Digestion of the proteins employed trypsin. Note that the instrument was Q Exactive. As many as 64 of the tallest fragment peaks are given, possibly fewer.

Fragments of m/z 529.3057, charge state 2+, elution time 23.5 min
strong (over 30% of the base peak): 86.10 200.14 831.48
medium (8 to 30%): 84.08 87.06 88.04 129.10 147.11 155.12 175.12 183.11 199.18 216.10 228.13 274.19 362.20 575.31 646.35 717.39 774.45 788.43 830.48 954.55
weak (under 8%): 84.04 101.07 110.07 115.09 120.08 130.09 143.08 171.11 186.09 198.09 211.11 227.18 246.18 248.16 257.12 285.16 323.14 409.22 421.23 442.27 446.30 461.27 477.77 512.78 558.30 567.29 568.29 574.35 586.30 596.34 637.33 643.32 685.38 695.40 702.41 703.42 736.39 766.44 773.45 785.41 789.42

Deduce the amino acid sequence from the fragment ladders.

Neutral mass 1056.597 Da (precursor m/z 529.3057, 2+).

Reading the y ions from the C-terminus, with water plus a proton (19.018) as the start:
y1 147.11: +128.09 = K
y2 246.18: +99.07 = V
y4 446.30: +200.12 = maybe L/I + S, or T + V; order not shown
y5 574.35: +128.05 = Q
y6 702.41: +128.06 = Q
y7 773.45: +71.04 = A
y8 830.48: +57.03 = G
The last y ion falls 227.12 short of MH+, which corresponds to maybe A + R, or L/I + N, or Q + V; order not shown

Reading from the N-terminal end, the b series starts at a proton (1.007):
b2 228.13: +227.12 = maybe A + R, or L/I + N, or Q + V; order not shown
b3 285.16: +57.03 = G

The steps fix (227.12 Da)GAQQ(200.12 Da)VK, where a mass stands for residues that they leave open.

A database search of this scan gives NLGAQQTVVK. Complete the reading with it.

227.12 = NL (calculated 227.127)
200.12 = TV (calculated 200.116)
The whole peptide comes to 1056.593 Da, against 1056.597 measured.

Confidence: 99%
Fragment ions:
84.04 → imm. Q-NH3
84.08 → imm. K-NH3
86.10 → imm. L/I
87.06 → a1
101.07 → imm. Q
129.10 → y1-H2O
130.09 → y1-NH3
147.11 → y1
171.11 → LG internal
200.14 → a2
211.11 → b2-NH3
228.13 → b2
246.18 → y2
257.12 → QQ internal
285.16 → b3
446.30 → y4
574.35 → y5
702.41 → y6
773.45 → y7
830.48 → y8